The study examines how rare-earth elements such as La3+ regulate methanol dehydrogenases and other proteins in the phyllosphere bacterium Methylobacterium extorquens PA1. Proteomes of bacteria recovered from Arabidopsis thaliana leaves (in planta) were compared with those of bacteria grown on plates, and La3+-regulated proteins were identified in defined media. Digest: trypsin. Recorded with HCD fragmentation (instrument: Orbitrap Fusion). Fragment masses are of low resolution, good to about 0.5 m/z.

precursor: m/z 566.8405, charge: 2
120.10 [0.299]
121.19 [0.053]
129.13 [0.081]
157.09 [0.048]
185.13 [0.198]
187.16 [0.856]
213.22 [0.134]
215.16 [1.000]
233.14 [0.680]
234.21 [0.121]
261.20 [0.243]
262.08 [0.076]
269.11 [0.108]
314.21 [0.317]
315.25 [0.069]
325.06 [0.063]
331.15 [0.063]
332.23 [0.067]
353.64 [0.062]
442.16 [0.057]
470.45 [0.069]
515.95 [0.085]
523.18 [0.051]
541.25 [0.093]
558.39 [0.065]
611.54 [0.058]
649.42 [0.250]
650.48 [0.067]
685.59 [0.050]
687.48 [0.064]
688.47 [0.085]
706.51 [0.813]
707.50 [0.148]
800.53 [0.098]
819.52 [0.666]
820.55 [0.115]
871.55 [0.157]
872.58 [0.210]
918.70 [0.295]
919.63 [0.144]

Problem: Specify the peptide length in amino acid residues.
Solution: Peptide length = 10 residues.

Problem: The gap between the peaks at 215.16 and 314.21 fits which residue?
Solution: The peaks are 99.05 apart, matching valine (V) with residue mass 99.07.

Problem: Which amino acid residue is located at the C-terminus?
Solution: Arginine (R)

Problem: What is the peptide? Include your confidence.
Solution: {"TLVLGPYLTR": "high"}

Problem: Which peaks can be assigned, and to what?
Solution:
y1-H2O+	157.09
a2+	187.16
b2+	215.16
b3+	314.21
y6++	353.64
y5+	649.42
y5+ isotope	650.48
y6-H2O+	688.47
y6+	706.51
y6+ isotope	707.50
y7+	819.52
y7+ isotope	820.55
y8+	918.70
y8+ isotope	919.63